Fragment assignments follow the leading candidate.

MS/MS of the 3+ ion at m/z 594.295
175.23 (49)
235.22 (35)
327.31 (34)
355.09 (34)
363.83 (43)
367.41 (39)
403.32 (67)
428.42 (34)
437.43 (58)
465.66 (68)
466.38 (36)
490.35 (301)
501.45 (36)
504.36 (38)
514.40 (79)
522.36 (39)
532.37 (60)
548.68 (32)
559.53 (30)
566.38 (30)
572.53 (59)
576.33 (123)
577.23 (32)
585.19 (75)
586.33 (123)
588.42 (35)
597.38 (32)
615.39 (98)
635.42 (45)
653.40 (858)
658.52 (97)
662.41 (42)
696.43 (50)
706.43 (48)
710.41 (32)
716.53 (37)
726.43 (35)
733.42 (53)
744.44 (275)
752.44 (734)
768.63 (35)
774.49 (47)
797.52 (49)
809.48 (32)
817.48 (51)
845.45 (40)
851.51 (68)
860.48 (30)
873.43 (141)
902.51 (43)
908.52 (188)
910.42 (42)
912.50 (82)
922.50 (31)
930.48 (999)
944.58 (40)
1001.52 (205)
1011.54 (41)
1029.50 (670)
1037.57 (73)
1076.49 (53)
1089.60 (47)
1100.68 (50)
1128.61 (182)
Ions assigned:
930.48  b8
653.40  y5
752.44  y6
1029.50  b9
490.35  y4
744.44  b6
1001.52  a9
908.52  y8
1128.61  b10
873.43  b7
615.39  b5
912.50  b8-H2O
514.40  b4
1037.57  y9
851.51  y7
403.32  y3
437.43  b7(2+)
175.23  y1
635.42  y5-H2O
1011.54  b9-H2O
726.43  b6-H2O
597.38  b5-H2O
Best match: RVEETEEGVVYSLDR
Posterior probability: 0.99
Also possible: none in contention
Modified residues: none | Share of listed intensity explained: 73% | Bonds covered: 10 of 14 | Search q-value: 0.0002 | Neutral mass: 1779.863 Da

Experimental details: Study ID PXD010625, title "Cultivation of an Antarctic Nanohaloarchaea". Recorded for this sample: run type: fraction series; organism: Candidatus Nanohaloarchaeum antarcticus with Halorubrum lacusprofundi (enrichment co-culture); material: cells (whole cell protein extract); extract: SDS-PAGE gel slice, in-gel trypsin digest; fraction: gel slice 95-175 kDa. Digestion enzyme: trypsin. The instrument used was Orbitrap Fusion Lumos. MS2 resolution: low (0.5 m/z tolerance).